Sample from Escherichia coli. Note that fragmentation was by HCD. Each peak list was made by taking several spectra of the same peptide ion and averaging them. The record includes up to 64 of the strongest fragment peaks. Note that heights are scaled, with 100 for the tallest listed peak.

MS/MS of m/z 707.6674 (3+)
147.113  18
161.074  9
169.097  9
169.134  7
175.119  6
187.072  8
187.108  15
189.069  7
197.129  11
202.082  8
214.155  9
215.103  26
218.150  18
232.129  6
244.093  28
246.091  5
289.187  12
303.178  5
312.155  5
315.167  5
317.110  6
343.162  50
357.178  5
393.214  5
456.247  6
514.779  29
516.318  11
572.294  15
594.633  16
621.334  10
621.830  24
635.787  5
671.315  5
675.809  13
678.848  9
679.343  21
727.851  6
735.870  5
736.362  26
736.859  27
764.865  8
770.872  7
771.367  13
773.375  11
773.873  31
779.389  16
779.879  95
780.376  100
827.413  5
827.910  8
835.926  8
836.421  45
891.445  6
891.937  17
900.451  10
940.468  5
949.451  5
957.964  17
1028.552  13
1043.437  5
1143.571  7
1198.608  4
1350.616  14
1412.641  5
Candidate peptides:
1. VDQLSNDVNAM[+15.9949]RSD[+43.9898]VQAAK, fairly high, 90%
Modifications: oxidation on M11 and carboxylation on D14
Chemical formula: C84H141N27O35S
Calculated monoisotopic mass: 2119.9804 Da
Protein match: Major outer membrane lipoprotein Lpp (lpp, P69776)
Location: 41-59
Stretches of unproven order: V1-D2, S5-D14, V15-Q16
Fragment assignments:
147.113  18 y1
161.074  9 unassigned
169.097  9 unassigned
169.134  7 unassigned
175.119  6 unassigned
187.072  8 unassigned
187.108  15 a2
189.069  7 unassigned
197.129  11 unassigned
202.082  8 unassigned
214.155  9 unassigned
215.103  26 b2
218.150  18 y2
232.129  6 unassigned
244.093  28 unassigned
246.091  5 unassigned
289.187  12 y3
303.178  5 unassigned
312.155  5 unassigned
315.167  5 a3
317.110  6 unassigned
343.162  50 b3
357.178  5 unassigned
393.214  5 unassigned
456.247  6 b4
514.779  29 unassigned
516.318  11 y5
572.294  15 unassigned
594.633  16 unassigned
621.334  10 unassigned
621.830  24 unassigned
635.787  5 unassigned
671.315  5 b12-H2O(2+)
675.809  13 unassigned
678.848  9 unassigned
679.343  21 unassigned
727.851  6 unassigned
735.870  5 unassigned
736.362  26 unassigned
736.859  27 unassigned
764.865  8 unassigned
770.872  7 unassigned
771.367  13 unassigned
773.375  11 unassigned
773.873  31 unassigned
779.389  16 unassigned
779.879  95 unassigned
780.376  100 unassigned
827.413  5 unassigned
827.910  8 unassigned
835.926  8 unassigned
836.421  45 unassigned
891.445  6 unassigned
891.937  17 unassigned
900.451  10 y8-H2O
940.468  5 unassigned
949.451  5 unassigned
957.964  17 unassigned
1028.552  13 unassigned
1043.437  5 unassigned
1143.571  7 unassigned
1198.608  4 unassigned
1350.616  14 unassigned
1412.641  5 unassigned